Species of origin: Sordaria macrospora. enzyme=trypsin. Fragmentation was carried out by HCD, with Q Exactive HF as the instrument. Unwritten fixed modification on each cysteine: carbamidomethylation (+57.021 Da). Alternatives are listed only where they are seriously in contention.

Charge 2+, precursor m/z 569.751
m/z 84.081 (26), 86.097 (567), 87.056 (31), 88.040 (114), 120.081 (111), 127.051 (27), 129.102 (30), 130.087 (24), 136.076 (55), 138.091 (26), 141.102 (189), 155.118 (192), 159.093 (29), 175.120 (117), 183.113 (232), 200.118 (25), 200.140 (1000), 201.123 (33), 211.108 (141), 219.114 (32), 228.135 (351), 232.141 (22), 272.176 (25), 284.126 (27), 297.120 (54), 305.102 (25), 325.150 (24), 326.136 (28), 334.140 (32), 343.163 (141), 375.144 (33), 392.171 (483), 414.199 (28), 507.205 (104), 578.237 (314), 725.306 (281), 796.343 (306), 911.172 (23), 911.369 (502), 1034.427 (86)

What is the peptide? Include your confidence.
NLDAFADCGR
Estimated confidence: confident, 99%

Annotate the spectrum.
a2 at 200.140, imm L/I at 86.097, y8 at 911.369, y3 at 392.171, b2 at 228.135, y5 at 578.237, y7 at 796.343, y6 at 725.306, b3 at 343.163, b2-NH3 at 211.108, y1 at 175.120, imm D at 88.040, imm F at 120.081, y4 at 507.205, y3-NH3 at 375.144, int. DAF at 334.140, int. AF at 219.114, a1 at 87.056, b4 at 414.199, b3-NH3 at 326.136, b3-H2O at 325.150, y2 at 232.141

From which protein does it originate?
Proteasome subunit alpha type (SMACR_06621, A0A8S8ZIE7), residues 175 to 184.